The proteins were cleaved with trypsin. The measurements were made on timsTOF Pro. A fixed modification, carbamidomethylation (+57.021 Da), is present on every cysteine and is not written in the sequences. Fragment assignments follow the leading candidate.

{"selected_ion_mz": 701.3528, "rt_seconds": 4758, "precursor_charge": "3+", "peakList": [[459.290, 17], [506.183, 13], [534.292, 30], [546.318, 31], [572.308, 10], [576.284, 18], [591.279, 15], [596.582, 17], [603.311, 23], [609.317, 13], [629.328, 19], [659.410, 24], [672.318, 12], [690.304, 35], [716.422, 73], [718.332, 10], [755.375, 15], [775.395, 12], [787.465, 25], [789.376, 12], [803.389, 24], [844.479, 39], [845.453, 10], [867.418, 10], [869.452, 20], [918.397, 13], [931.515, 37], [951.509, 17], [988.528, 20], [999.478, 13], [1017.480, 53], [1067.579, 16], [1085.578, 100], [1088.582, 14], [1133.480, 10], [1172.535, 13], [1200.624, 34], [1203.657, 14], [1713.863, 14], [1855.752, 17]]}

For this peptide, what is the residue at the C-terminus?
Lysine (K).

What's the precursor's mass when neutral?
2101.037 Da, obtained as 3 × (m/z − 1.00728).

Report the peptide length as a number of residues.
A total of 23 residues.

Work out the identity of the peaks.
459.290 y5
546.318 y6 +S
659.410 y7 +L
716.422 y8 +G
787.465 y9 +A
844.479 y10 +G
931.515 y11 +S
988.528 y12 +G
1085.578 y13 +P
1200.624 y14 +D
690.304 b7
803.389 b8 +L
1017.480 b10 +VD
1067.579 y13-H2O
534.292 y13-H2O++
1713.863 y19-H2O
999.478 b10-H2O
775.395 a8

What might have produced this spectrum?
LADAGFDLVDPGSGAGLSGAIAK (99%)

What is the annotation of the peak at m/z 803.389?
The peak at m/z 803.389 belongs to b8, i.e. the first 8 residues (LADAGFDL), charge 1+.